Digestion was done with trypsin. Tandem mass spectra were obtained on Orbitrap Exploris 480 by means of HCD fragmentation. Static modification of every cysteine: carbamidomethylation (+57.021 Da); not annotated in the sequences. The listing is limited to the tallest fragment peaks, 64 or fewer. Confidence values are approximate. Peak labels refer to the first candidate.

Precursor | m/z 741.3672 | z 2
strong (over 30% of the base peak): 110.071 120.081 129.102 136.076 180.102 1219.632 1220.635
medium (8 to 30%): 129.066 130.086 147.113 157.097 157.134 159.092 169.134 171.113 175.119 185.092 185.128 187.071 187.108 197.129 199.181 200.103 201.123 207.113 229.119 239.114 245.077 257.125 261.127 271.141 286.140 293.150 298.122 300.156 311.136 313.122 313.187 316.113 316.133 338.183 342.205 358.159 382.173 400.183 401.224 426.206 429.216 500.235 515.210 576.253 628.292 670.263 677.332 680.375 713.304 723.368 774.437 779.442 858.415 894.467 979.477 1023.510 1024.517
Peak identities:
- y1, 147.113
- y9, 979.477
- b2, 129.066
- b3, 257.125
- y1-H2O, 129.102
- y1-NH3, 130.086
- y2-NH3, 187.108
- b3-H2O, 239.114
- Imm-F, 120.081
Peptide: GAQFVSVEDIMTGK (90%)
Modifications: none | Chemical formula: C64H104N16O22S | Calculated mass: 1480.7232 Da | Matched intensity: 17% | Cleavages seen: 4 of 13 | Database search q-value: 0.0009 | Measured neutral mass: 1480.720 Da | Order not fixed by the main ion series: G1-A2, F4-V5, S6-G13